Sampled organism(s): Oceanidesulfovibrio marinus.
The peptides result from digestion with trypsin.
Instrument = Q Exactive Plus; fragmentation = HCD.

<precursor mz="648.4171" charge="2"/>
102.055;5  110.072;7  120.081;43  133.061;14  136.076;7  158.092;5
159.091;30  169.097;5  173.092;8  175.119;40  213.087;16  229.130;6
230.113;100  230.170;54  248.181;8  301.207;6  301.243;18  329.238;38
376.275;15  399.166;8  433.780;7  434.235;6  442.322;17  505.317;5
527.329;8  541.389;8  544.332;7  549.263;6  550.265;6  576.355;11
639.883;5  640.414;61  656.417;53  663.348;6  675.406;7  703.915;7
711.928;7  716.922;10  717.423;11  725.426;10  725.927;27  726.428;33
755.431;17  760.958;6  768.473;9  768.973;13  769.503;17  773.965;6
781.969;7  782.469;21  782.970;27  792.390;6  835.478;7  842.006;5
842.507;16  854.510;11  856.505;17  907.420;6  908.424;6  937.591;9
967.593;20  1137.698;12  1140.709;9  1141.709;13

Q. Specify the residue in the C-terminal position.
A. R, arginine.

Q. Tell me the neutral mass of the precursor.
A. 1294.820 Da, which is the difference m/z − 1.00728 multiplied by 2.

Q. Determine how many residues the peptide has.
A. Length: 10 residues.

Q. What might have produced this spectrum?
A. [+229.1629]-VLVDLPALAR
Confidence in the match: 0.99

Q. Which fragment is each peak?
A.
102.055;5[?]  110.072;7[?]  120.081;43[?]  133.061;14[?]  136.076;7[?]  158.092;5[y1-NH3]
159.091;30[?]  169.097;5[?]  173.092;8[?]  175.119;40[y1]  213.087;16[?]  229.130;6[y2-NH3]
230.113;100[?]  230.170;54[intact tag]  248.181;8[?]  301.207;6[?]  301.243;18[a1]  329.238;38[b1]
376.275;15[?]  399.166;8[?]  433.780;7[?]  434.235;6[?]  442.322;17[b2]  505.317;5[?]
527.329;8[y5]  541.389;8[b3]  544.332;7[?]  549.263;6[?]  550.265;6[?]  576.355;11[?]
639.883;5[?]  640.414;61[y6]  656.417;53[b4]  663.348;6[?]  675.406;7[?]  703.915;7[?]
711.928;7[?]  716.922;10[?]  717.423;11[?]  725.426;10[?]  725.927;27[?]  726.428;33[?]
755.431;17[?]  760.958;6[?]  768.473;9[?]  768.973;13[?]  769.503;17[b5]  773.965;6[?]
781.969;7[?]  782.469;21[?]  782.970;27[?]  792.390;6[?]  835.478;7[?]  842.006;5[?]
842.507;16[?]  854.510;11[y8]  856.505;17[?]  907.420;6[?]  908.424;6[?]  937.591;9[b7]
967.593;20[y9]  1137.698;12[?]  1140.709;9[?]  1141.709;13[?]